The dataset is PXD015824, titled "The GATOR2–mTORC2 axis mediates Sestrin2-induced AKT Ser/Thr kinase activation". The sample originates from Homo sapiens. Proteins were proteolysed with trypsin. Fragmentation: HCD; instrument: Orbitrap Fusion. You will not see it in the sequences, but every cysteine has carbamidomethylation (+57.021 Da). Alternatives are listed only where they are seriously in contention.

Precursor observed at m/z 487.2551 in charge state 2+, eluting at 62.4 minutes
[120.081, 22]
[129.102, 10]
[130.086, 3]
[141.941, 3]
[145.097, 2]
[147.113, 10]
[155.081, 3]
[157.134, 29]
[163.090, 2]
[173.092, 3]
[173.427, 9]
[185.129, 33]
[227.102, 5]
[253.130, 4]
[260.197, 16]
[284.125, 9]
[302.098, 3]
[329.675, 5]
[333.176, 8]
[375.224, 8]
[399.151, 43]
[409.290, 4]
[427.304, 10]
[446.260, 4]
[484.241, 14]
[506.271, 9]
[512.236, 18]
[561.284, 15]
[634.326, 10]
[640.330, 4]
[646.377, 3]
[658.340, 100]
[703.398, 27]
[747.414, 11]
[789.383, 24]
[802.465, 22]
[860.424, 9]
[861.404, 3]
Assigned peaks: 147.113 (y1 +K), 260.197 (y2 +L), 375.224 (y3 +D), 561.284 (y5 +GE), 658.340 (y6 +P), 329.675 (y6++), 789.383 (y7 +M), 860.424 (y8 +A), 185.129 (b2 +LA), 129.102 (y1-H2O), 130.086 (y1-NH3), 640.330 (y6-H2O), 157.134 (a2), 155.081 (internal PG), 284.125 (internal PGE), 302.098 (internal GED), 399.151 (internal PGED), 512.236 (internal PGEDL)
Hits:
* LAMPGEDLK (99%)
Calculated monoisotopic mass: 972.4950 Da
Mass error: +0.6 ppm
Explained intensity: 66%
Bond coverage: 7 of 8
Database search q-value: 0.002
Protein: Elongation factor Tu, mitochondrial (TUFM, P49411)
Protein's organism: Homo sapiens
Neutral mass: 972.496 Da
Cleavage: one end was not made by the enzyme